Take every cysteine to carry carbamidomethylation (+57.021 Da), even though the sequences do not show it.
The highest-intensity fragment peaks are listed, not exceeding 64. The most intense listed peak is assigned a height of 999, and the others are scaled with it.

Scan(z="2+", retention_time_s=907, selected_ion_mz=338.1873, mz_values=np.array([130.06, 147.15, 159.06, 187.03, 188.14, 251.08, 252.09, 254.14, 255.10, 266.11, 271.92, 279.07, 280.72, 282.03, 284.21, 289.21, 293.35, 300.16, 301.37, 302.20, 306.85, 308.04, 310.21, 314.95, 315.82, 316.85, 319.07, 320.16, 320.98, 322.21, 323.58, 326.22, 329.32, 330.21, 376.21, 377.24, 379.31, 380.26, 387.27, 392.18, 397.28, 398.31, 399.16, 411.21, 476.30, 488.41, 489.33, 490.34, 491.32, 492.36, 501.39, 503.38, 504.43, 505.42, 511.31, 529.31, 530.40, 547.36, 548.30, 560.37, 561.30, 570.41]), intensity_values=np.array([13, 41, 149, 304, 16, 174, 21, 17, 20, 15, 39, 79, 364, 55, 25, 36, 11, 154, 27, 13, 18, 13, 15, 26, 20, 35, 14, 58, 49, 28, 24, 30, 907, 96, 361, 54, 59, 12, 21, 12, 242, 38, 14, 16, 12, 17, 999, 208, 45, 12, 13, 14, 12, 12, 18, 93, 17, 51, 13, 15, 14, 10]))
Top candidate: DALSAAK (good)
Mods: none; Calculated mass: 674.3599 Da; Mass error: +0.2 ppm; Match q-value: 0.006; From protein: Chaperone protein DnaK (dnaK, Q6MT06); Residues: 294-300; Observed mass: 674.360 Da; Residues whose order the peaks leave open: none
Annotated peaks: 489.33 y5 | 329.32 precursor-H2O++ | 280.72 y6++ | 376.21 y4 | 187.03 b2 | 490.34 y5 isotope | 300.16 b3 | 159.06 a2 | 529.31 b6 | 377.24 y4 isotope | 147.15 y1 | 289.21 y3 | 387.27 b4 | 530.40 b6 isotope

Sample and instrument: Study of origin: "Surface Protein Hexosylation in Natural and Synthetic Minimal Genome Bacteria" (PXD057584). The study's record names Mycoplasmoides genitalium G37 and Mycoplasma mycoides subsp. capri str. GM12. Stationary-phase cells grown in SP4 with maltose, PBS-washed, osmotically lysed, membranes pelleted at 36,000 x g; Rapigest, reduction/alkylation, trypsin/Lys-C digest, C18 cleanup; nanoLC C18 on Orbitrap Velos Pro, top-18 CID DDA. Sample details: strain: JCVI-Syn3A; material: membrane-enriched cell fraction; genotype: synthetic minimal genome; medium: SP4 medium with 3 mg/mL maltose; time: stationary phase; extract: trypsin/Lys-C digest, C18 cleanup. Protease for the digest: trypsin. Measurements were performed with LTQ Orbitrap Velos Pro as the instrument. Expect fragment mass errors of up to 0.5 m/z.